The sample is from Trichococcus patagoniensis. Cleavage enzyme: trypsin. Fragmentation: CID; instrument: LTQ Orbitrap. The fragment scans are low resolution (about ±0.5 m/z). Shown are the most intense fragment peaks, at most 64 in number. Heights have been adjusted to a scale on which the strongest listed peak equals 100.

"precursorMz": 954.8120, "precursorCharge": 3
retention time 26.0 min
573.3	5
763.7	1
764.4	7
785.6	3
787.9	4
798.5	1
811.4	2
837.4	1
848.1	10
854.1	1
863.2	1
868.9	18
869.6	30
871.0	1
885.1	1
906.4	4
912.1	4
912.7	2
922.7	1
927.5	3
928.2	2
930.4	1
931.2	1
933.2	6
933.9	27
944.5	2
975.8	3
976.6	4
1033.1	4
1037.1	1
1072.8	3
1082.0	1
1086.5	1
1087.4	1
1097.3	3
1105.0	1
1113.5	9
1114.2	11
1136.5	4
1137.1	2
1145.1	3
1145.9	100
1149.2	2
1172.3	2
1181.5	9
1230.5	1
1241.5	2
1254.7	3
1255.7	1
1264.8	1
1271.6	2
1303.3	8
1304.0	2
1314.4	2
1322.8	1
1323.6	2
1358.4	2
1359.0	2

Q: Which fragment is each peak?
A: y16^2 at 785.6, y18^2 at 927.5, y20^2 at 1033.1, y22^2 at 1097.3, y23^2 at 1145.9, y24^2 at 1181.5, y24^3 at 787.9, y25^2 at 1254.7, y26^2 at 1303.3, b6 at 573.3, b16^2 at 811.4

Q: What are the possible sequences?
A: AGEPFAPGANPM[+15.9949]HGRDTHGALASLSSVAK
How sure: 99%

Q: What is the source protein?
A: Formate acetyltransferase (C8U37_10827, A0A2T5IKY9), residues 613 to 641.